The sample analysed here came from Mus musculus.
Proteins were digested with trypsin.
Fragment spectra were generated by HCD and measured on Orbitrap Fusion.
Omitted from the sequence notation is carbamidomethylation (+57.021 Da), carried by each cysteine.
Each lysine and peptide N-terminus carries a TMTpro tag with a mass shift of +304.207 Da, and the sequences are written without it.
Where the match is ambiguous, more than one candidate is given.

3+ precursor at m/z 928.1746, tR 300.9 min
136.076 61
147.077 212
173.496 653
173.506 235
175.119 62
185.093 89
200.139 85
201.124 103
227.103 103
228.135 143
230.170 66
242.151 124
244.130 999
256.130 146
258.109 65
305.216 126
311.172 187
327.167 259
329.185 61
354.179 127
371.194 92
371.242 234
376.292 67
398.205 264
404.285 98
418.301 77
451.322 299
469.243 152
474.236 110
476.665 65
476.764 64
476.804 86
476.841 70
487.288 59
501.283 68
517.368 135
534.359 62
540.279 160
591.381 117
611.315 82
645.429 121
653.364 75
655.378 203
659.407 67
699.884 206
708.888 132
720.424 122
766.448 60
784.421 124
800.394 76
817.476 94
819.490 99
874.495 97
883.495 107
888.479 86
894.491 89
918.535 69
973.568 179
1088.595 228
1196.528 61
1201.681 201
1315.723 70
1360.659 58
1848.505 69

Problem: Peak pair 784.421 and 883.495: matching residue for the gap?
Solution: With a residue mass of 99.068, valine (V) matches the gap of 99.074.

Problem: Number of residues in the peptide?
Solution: A total of 20 residues.

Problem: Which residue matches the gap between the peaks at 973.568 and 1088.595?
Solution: The residue mass of aspartate (D) is 115.027, which matches the gap of 115.027.

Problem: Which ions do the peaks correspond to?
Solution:
ion	m/z
y1	451.32
y3	655.38
y4	784.42
y5	883.50
b1	404.29
b2	517.37
b3	645.43
b5	817.48
b6	874.50
b7	973.57
b8	1088.60
b9	1201.68
b10	1315.72
y2-CH4SO	534.36
y3-CH4SO	591.38
y4-CH4SO	720.42
y5-CH4SO	819.49
a1	376.29
int INT-H2O	311.17
int INT	329.19
int LQE	371.19
cleaved tag	305.22

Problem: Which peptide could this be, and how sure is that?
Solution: {"VIQGDGVDINTLQEIVEGM(+15.99)K": "near certain"}

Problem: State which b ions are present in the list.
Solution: b1, b2, b3, b5, b6, b7, b8, b9 and b10.